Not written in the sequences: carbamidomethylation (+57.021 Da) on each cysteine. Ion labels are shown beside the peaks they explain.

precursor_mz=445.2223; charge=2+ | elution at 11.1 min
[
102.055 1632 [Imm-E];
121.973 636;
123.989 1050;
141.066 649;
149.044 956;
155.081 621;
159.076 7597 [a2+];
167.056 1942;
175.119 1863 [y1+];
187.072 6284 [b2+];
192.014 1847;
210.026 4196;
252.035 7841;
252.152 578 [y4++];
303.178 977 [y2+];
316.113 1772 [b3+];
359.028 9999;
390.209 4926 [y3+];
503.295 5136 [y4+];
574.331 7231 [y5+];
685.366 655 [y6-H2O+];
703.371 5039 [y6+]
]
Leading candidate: DAEALSQR
Estimated confidence: very likely
Other possibilities: none
Calculated mass: 888.4301 Da; Error: -0.1 ppm; Matched intensity: 60%; Bond coverage: 6 of 7; Protein: Myosin-10 (MYH10, P35580); Neutral mass: 888.430 Da

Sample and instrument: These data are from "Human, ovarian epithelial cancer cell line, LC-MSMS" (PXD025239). The sample is from Homo sapiens. Sample conditions: strain: HeyA8; material: cells; genotype: ECM1 shRNA + HA-ECM1a wild type overexpression; extract: anti-HA co-IP, total cell lysate. Digestion of the proteins employed trypsin. Peptides were fragmented with HCD and the spectra were recorded on Q Exactive.